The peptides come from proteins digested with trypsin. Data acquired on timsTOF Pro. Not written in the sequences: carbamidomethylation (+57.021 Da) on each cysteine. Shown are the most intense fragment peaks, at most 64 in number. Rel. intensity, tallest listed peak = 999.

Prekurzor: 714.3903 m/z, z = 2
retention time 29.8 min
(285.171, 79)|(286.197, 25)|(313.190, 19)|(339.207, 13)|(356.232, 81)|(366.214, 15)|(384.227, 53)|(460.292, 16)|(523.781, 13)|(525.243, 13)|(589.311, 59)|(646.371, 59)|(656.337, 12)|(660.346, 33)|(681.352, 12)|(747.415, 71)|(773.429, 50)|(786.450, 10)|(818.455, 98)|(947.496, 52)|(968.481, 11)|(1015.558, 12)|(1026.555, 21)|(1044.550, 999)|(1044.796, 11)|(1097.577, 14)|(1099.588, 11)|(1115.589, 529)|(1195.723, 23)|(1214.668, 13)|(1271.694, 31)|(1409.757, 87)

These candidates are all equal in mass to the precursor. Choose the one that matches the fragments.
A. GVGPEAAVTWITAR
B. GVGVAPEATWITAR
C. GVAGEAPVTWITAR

Answer: B (GVGVAPEATWITAR). Series b and y, matched ions: 7 for A, 13 for B and 6 for C.

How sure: almost certain, 99%
Annotation: 1044.550 (y9) | 1115.589 (y10) | 818.455 (y7) | 356.232 (a5) | 747.415 (y6) | 646.371 (y5) | 384.227 (b5) | 947.496 (y8) | 1271.694 (y12) | 1026.555 (y9-H2O) | 313.190 (b4) | 460.292 (y4) | 366.214 (b5-H2O) | 1097.577 (y10-H2O) | 1214.668 (y11) | 681.352 (b8) | 968.481 (b10)